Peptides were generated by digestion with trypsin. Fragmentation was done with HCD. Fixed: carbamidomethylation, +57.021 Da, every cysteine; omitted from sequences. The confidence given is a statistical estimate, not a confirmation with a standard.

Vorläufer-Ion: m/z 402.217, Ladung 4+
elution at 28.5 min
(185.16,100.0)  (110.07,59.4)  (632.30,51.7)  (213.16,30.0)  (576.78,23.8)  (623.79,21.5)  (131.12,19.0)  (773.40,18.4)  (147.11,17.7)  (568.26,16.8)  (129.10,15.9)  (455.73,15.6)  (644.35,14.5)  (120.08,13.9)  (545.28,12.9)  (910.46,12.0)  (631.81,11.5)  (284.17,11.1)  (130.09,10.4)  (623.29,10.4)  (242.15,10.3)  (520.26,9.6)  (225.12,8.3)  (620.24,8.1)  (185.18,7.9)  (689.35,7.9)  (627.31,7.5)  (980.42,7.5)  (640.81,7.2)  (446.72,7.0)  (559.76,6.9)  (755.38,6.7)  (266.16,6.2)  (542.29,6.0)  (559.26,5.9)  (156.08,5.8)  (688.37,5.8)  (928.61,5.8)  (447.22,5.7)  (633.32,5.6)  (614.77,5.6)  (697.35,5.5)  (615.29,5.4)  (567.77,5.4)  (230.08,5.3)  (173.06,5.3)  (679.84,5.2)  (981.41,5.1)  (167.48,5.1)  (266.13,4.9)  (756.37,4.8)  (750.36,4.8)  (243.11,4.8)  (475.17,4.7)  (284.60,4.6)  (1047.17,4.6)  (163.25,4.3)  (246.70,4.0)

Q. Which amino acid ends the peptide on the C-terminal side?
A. Lysine (K)

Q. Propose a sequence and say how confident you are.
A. LVLQNGAHEVFNHK
Estimated probability: 0.99

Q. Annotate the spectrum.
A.
- imm. H, 110.07
- imm. F, 120.08
- y1-H2O, 129.10
- y1-NH3, 130.09
- y1, 147.11
- a2, 185.16
- b2, 213.16
- internal LQ, 242.15
- internal QN, 243.11
- y2-H2O, 266.16
- y2, 284.17
- y7-H2O++, 446.72
- y7-NH3++, 447.22
- y7++, 455.73
- y4, 545.28
- y10-H2O++, 567.77
- y10-NH3++, 568.26
- y10++, 576.78
- y5-NH3, 627.31
- y11-H2O++, 631.81
- y11-NH3++, 632.30
- y11++, 640.81
- y5, 644.35
- y12++, 697.35
- y6-H2O, 755.38
- y6-NH3, 756.37
- y6, 773.40
- y7, 910.46

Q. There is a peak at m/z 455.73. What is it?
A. m/z 455.73 represents y7++, namely the last 7 residues (HEVFNHK), charge 2+.

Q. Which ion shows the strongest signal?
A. The ion observed at m/z 185.16 is a2. It represents the first 2 residues (LV), charge 1+, minus CO.

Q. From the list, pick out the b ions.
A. b2.

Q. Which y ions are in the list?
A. y1, y2, y4, y5, y6, y7, y10, y11 and y12.